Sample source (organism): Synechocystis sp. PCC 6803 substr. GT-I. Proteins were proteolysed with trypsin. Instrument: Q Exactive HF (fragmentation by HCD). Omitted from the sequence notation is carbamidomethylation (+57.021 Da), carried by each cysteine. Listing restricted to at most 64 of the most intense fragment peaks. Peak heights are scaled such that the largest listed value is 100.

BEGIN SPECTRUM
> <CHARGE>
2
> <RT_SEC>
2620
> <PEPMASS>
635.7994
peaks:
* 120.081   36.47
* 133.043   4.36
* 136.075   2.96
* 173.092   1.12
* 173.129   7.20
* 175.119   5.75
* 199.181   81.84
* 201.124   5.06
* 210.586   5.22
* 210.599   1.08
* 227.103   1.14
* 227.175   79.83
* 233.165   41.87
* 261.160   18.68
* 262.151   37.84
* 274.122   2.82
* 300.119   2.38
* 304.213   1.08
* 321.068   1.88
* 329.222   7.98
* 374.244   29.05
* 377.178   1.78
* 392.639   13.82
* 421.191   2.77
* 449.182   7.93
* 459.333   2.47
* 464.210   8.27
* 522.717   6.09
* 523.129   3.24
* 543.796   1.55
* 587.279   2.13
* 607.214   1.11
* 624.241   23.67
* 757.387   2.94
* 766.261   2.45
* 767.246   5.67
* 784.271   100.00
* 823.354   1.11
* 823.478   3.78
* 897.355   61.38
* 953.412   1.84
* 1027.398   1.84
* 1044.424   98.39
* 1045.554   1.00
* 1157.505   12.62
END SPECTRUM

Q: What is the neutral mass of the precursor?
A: Taking the proton mass 1.00728 off the m/z and then multiplying by 2 gives 1269.584 Da.

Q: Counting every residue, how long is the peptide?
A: Residue count: 10.

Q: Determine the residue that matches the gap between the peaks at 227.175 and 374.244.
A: Difference 147.069, in line with phenylalanine (F) (residue mass 147.068).

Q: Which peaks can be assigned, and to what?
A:
ion	m/z
y1	175.119
y2	262.151
y3	377.178
y4	464.210
y5	624.241
y6	784.271
y6++	392.639
y7	897.355
y7++	449.182
y8	1044.424
y8++	522.717
y9	1157.505
b2	227.175
b3	374.244
y5-NH3	607.214
y6-H2O	766.261
y6-NH3	767.246
y8-NH3	1027.398
a2	199.181
internal LF-CO	233.165
internal LF	261.160
internal IC	274.122
internal CC	321.068
internal FIC	421.191
internal CCSD	523.129
Imm-F	120.081
Imm-C(cam)	133.043

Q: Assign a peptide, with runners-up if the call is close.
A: ILFICCSDSR
Probability correct: 99%

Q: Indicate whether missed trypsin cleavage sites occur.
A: It has none.

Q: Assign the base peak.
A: The peak at m/z 784.271 belongs to y6, i.e. the last 6 residues (CCSDSR), charge 1+.